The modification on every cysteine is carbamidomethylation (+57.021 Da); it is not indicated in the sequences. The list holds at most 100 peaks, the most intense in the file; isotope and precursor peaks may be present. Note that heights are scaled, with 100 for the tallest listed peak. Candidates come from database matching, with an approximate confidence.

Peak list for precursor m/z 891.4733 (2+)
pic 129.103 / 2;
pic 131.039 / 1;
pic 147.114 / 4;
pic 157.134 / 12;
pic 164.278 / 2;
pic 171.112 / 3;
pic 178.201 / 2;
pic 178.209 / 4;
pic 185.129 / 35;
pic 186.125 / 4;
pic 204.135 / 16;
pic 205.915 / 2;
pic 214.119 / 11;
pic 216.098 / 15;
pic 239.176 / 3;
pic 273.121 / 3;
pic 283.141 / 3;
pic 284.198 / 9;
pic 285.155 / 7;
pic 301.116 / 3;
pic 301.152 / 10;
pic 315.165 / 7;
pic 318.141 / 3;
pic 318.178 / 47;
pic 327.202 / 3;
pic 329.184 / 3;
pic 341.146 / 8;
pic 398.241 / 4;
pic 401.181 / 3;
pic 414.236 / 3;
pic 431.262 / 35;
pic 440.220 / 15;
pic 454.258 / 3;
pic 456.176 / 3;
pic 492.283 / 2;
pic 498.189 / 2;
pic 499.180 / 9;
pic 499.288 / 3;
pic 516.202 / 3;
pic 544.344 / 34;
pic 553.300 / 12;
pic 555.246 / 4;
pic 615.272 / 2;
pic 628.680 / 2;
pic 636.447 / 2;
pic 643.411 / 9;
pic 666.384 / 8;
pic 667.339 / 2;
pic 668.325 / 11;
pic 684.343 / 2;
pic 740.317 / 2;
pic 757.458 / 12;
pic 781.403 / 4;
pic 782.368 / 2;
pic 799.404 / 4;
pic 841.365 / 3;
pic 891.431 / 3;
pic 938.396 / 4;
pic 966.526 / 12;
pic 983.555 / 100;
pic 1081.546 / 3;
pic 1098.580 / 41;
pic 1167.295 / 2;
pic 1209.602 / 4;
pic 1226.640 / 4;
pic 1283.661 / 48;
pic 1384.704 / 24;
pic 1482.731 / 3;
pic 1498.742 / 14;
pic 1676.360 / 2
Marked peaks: {"147.114": "y1 +K", "204.135": "y2 +G", "318.178": "y3 +N", "431.262": "y4 +I", "544.344": "y5 +L", "643.411": "y6 +V", "757.458": "y7 +N", "983.555": "y9 +PE", "492.283": "y9 2+", "1098.580": "y10 +D", "1226.640": "y11 +Q", "1283.661": "y12 +G", "1384.704": "y13 +T", "1498.742": "y14 +N", "185.129": "b2 +LA", "284.198": "b3 +V", "398.241": "b4 +N", "499.288": "b5 +T", "129.103": "y1-H2O", "186.125": "y2-H2O", "301.152": "y3-NH3", "414.236": "y4-NH3", "966.526": "y9-NH3", "1081.546": "y10-NH3", "1209.602": "y11-NH3", "684.343": "y13-NH3 2+", "667.339": "b7-NH3", "782.368": "b8-NH3", "157.134": "a2", "171.112": "AV internal", "214.119": "VN internal", "216.098": "NT internal", "273.121": "NTG internal", "285.155": "AVN internal", "301.116": "GQD internal", "315.165": "VNT internal", "327.202": "NVL internal", "341.146": "QDP internal", "401.181": "NTGQ internal", "456.176": "DPEN internal", "553.300": "PENVL internal", "666.384": "PENVLI internal"}
Peptide call: LAVNTGQDPENVLINGK
Est. probability: 0.99
Modified residues: none; Molecular formula: C76H128N22O27; Calculated monoisotopic mass: 1780.9319 Da; Error: +0.1 ppm; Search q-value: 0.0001; Neutral mass: 1780.932 Da

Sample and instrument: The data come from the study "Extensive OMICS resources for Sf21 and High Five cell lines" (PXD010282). Species listed for the study: Spodoptera frugiperda and Trichoplusia ni. The sample: strain: High Five; material: cells; extract: tryptic peptides, high pH reversed-phase prefractionated; method: MaxQuant Andromeda peak list, HCD FTMS. The digestion used trypsin. Charge deconvolution was applied to those fragments whose charge was readable.